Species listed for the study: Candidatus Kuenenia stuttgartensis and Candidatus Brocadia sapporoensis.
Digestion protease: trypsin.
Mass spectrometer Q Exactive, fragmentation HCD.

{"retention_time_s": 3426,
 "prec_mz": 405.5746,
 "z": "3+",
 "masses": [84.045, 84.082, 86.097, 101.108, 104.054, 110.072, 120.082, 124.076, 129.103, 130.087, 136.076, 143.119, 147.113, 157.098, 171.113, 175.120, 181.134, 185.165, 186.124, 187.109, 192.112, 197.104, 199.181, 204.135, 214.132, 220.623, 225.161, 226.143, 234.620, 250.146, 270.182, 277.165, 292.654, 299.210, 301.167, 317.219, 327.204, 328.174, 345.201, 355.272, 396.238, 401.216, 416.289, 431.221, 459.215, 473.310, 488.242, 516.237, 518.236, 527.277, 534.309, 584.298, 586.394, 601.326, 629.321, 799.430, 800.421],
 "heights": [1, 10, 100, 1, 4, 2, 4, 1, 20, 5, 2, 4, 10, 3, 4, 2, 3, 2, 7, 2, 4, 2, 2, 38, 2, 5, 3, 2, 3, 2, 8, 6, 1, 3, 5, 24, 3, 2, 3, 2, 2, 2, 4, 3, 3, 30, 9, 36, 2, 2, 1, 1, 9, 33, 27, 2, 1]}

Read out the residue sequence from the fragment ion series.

At charge 3+, a precursor m/z of 405.5746 gives a neutral mass of 1213.702 Da.

Beginning at water plus a proton (19.018), read the y ions from the C-terminus:
y1 147.113: +128.095 = K
y2 204.135: +57.022 = G
y3 317.219: +113.084 = L/I
y4 416.289: +99.070 = V
y5 473.310: +57.021 = G
y6 586.394: +113.084 = L/I
Going from the last y ion to the whole peptide (MH+): 628.32 = residues left unassigned

b ions read from the N-terminal end; the starting point is a proton (1.007):
b2 214.132: +213.125 = a gap that may be G + R, or N + V (this step gives no order)
b ion 328.174: +114.042 = a mass that would fit N, or G + G
b ion 459.215: +131.041 = M
b ion 516.237: +57.022 = G
b ion 629.321: +113.084 = L/I
b ion 799.430: +170.109 = a gap that may be A + V, or G + L/I (this step gives no order)

So far the sequence reads (213.125 Da)(114.042 Da)MGLLGVLGK, with masses in place of the unread parts. Any L could be I.

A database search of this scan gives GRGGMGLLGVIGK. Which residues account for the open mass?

GR weighs 213.123, for the gap of 213.125.
GG weighs 114.043, for the gap of 114.042.
Calculated mass 1213.697 Da; observed 1213.702 Da.

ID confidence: almost certain
Annotated peaks: 84.082 immonium K-NH3; 86.097 immonium L/I; 101.108 immonium K; 104.054 immonium M; 129.103 y1-H2O; 130.087 y1-NH3; 143.119 GL-CO internal; 147.113 y1; 157.098 GV internal; 171.113 GL internal; 186.124 y2-H2O; 187.109 y2-NH3; 197.104 b2-NH3; 204.135 y2; 214.132 b2; 270.182 LGV internal; 299.210 y3-H2O; 317.219 y3; 327.204 GVIG internal; 328.174 b4; 416.289 y4; 431.221 a5; 459.215 b5; 473.310 y5; 488.242 a6; 516.237 b6; 586.394 y6; 601.326 a7; 629.321 b7; 799.430 b9